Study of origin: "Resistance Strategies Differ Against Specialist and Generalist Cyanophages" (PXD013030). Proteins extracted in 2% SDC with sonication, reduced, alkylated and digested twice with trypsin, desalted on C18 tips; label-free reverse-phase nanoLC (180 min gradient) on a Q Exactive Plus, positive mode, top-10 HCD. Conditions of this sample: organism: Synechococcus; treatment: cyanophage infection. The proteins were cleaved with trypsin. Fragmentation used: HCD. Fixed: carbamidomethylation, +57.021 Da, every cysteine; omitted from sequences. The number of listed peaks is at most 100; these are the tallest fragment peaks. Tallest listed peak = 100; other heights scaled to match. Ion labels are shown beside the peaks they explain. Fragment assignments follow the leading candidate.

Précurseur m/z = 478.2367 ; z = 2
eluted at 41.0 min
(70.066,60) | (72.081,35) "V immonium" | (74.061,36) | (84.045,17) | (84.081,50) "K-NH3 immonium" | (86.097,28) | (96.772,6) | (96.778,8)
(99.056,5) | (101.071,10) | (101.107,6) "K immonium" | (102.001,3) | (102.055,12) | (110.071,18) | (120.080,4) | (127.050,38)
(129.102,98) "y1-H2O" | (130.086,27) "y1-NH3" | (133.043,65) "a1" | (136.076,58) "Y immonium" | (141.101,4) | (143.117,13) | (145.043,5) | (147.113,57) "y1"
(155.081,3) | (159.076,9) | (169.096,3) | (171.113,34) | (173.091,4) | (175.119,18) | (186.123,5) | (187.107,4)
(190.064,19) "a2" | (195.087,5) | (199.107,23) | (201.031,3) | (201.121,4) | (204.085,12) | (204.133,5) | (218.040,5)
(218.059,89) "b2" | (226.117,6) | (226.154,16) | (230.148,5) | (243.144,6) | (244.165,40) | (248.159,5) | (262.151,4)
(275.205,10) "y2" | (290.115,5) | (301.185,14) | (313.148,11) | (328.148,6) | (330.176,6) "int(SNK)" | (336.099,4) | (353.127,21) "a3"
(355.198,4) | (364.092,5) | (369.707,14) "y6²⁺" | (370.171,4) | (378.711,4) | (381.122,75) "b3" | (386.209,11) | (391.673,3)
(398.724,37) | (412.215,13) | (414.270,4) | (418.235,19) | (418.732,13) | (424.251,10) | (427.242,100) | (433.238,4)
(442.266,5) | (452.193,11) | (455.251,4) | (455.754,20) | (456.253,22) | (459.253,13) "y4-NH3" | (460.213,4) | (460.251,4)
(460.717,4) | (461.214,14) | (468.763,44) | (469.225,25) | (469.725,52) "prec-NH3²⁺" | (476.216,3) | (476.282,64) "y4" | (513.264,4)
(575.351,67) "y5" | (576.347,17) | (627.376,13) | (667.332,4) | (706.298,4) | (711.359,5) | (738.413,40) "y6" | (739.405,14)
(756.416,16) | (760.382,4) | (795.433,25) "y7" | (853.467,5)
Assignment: CGYVSNKK
Match confidence: 99%
Chemical formula: C40H66N12O13S | Calculated mass: 954.4593 Da | Precursor mass error: -0.5 ppm | Intensity explained: 47% | Bonds covered: 6 of 7 | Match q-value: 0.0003 | Measured neutral mass: 954.459 Da